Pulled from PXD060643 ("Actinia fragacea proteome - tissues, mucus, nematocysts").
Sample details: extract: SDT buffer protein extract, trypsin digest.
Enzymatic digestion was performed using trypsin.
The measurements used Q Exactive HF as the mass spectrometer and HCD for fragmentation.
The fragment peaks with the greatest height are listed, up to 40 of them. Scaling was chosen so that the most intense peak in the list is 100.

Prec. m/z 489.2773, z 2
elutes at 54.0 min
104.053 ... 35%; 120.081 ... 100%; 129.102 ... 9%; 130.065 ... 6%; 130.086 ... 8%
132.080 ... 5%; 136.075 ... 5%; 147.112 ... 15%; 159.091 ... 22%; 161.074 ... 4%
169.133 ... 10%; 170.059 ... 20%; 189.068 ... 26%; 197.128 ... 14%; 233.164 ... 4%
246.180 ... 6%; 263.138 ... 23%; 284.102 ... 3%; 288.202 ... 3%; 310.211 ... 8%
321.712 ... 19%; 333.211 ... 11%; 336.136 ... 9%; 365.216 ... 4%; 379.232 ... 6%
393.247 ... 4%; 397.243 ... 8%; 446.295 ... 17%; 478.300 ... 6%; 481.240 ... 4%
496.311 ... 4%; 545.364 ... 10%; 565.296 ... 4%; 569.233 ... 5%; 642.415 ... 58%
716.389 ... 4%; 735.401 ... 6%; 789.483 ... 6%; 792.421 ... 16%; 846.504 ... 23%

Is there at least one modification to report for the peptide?
None to report.

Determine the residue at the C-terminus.
The residue is lysine (K).

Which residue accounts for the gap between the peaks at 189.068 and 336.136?
The two peaks differ by 147.068; this matches phenylalanine (F), residue mass 147.068.

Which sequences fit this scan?
MGFPVLSVK (0.99)

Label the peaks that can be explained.
mz,ion
120.081,immonium F
642.415,y6
104.053,immonium M
189.068,b2
846.504,y8
321.712,y6²⁺
446.295,y4
147.112,y1
197.128,int. PV
333.211,y3
169.133,int. PV-CO
545.364,y5
129.102,y1-H2O
336.136,b3
310.211,int. PVL
130.086,y1-NH3
397.243,int. PVLS
246.180,y2
789.483,y7
161.074,a2
496.311,int. PVLSV

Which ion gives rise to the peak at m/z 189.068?
The peak at m/z 189.068 is b2: the first 2 residues (MG), charge 1+.